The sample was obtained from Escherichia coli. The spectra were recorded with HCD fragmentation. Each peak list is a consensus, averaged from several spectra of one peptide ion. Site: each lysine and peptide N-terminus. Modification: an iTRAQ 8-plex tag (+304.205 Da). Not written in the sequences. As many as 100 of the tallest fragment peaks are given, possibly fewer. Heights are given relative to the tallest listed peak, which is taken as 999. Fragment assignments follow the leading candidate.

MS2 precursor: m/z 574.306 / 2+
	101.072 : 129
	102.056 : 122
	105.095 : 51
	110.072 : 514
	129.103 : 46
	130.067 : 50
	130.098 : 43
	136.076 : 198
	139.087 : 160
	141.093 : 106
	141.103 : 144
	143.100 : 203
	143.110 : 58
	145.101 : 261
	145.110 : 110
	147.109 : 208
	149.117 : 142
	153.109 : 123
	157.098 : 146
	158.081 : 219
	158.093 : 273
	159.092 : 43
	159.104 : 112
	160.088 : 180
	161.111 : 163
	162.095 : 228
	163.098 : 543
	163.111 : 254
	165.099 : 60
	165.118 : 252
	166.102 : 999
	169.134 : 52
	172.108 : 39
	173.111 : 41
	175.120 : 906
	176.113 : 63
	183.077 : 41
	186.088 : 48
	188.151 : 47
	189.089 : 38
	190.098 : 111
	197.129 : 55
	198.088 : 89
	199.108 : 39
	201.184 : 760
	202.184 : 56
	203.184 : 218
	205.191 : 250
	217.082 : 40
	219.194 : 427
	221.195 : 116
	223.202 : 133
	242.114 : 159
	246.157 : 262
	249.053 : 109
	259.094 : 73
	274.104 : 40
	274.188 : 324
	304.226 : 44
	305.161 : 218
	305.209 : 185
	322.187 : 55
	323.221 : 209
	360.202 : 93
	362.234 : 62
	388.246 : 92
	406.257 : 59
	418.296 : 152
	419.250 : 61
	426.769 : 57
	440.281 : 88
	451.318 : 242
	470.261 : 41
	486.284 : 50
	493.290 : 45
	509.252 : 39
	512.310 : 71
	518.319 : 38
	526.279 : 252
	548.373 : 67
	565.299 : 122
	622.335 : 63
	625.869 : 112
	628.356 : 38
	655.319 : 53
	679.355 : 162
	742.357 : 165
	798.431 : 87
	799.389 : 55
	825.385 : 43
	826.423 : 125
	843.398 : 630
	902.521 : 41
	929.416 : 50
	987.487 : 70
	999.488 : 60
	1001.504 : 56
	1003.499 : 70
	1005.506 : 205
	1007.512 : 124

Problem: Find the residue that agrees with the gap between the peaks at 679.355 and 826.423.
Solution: The residue matching the gap of 147.068 is phenylalanine (F), residue mass 147.068.

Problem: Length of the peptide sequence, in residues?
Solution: 7 residues in total.

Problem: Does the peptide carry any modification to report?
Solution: No, nothing to report.

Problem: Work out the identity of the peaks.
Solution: y1 +R = 175.120; y2 +F = 322.187; y4 +GF = 526.279; y5 +E = 655.319; y6 +S = 742.357; b1 +T = 406.257; b2 +S = 493.290; b3 +E = 622.335; b4 +G = 679.355; b5 +F = 826.423; y1-NH3 = 158.093; y2-NH3 = 305.161; y4-NH3 = 509.252; a5 = 798.431; precursor-H2O++ = 565.299; imm. E = 102.056; cleaved tag = 305.209

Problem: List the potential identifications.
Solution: TSEGFFR
Confidence in the match: almost certain
Could also be: none

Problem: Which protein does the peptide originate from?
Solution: Isocitrate lyase (aceA, P0A9G6), residues 258 to 264.

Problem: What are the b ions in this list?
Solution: b1, b2, b3, b4 and b5.